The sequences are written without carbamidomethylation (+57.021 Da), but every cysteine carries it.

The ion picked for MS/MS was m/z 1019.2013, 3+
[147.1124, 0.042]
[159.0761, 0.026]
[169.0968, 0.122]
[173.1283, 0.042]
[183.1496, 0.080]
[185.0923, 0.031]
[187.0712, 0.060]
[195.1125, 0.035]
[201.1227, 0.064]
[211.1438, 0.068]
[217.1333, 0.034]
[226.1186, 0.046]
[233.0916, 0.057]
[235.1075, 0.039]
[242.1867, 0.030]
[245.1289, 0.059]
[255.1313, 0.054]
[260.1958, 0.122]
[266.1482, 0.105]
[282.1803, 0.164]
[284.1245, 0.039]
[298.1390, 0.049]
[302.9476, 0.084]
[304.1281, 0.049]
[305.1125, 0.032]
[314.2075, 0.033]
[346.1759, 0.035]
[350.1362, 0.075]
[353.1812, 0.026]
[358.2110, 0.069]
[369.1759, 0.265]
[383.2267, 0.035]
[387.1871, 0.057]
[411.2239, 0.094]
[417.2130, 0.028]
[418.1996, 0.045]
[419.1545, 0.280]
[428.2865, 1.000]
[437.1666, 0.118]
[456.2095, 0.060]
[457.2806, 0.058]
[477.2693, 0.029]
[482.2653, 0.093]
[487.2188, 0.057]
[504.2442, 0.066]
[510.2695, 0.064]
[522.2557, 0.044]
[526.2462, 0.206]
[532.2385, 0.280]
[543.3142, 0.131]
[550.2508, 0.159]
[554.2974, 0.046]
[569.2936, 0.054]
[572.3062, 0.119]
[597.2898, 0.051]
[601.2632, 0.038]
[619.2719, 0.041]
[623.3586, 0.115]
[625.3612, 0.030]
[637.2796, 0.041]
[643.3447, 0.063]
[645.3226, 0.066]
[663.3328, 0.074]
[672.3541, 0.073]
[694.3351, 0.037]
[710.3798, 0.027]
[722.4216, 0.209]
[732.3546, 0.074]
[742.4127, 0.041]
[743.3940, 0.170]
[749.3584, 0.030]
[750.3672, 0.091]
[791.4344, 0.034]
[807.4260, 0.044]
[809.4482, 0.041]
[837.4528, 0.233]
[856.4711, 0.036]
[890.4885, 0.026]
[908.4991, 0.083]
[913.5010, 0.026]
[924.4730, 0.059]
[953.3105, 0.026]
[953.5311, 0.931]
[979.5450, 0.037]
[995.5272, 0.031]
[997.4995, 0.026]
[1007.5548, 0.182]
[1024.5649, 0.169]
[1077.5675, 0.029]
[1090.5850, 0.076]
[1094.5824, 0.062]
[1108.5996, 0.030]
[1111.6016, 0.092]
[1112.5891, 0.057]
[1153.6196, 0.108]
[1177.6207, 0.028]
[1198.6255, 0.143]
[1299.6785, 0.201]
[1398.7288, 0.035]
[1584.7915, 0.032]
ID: DAYSLISPPAPFLVDAVTSSAPLAEDPALK
Confidence: 0.99
Also possible: none
PTMs: none
Molecular formula: C140H219N31O45
Calculated monoisotopic mass: 3054.5801 Da
Mass error: +0.6 ppm
Bonds covered: 20 of 29
Neutral mass: 3054.582 Da
Explained peaks: 147.1124: y1, 260.1958: y2, 428.2865: y4, 543.3142: y5, 672.3541: y6, 743.3940: y7, 856.4711: y8, 953.5311: y9, 477.2693: y9^2+, 1024.5649: y10, 1111.6016: y11, 1198.6255: y12, 1299.6785: y13, 1398.7288: y14, 1584.7915: y16, 1153.6196: y23^2+, 187.0712: b2, 350.1362: b3, 437.1666: b4, 550.2508: b5, 663.3328: b6, 750.3672: b7, 242.1867: y2-H2O, 314.2075: y3-NH3, 1094.5824: y11-NH3, 419.1545: b4-H2O, 532.2385: b5-H2O, 645.3226: b6-H2O, 732.3546: b7-H2O, 997.4995: b10-H2O, 159.0761: a2, 522.2557: a5, 169.0968: internal-PA, 173.1283: internal-SL-CO, 183.1496: internal-PL-CO, 185.0923: internal-SP, 195.1125: internal-PP, 201.1227: internal-SL, 211.1438: internal-PL, 217.1333: internal-PF-CO, 235.1075: internal-AY, 245.1289: internal-PF, 266.1482: internal-PPA, 282.1803: internal-APL, 284.1245: internal-DPA, 353.1812: internal-SPPA, 358.2110: internal-PFL, 387.1871: internal-DAVT, 411.2239: internal-PLAE, 457.2806: internal-PFLV, 510.2695: internal-PPAPF, 572.3062: internal-PFLVD, 623.3586: internal-PPAPFL, 643.3447: internal-PFLVDA

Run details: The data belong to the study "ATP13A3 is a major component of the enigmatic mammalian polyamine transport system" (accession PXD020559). The material is from Cricetulus griseus. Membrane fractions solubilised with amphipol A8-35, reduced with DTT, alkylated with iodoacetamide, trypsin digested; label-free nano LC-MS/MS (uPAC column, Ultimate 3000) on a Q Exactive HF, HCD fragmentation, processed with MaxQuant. Protease: trypsin. Spectra were acquired on Q Exactive HF. Multiply charged fragments may be listed at their singly charged m/z, since the data were charge-deconvoluted.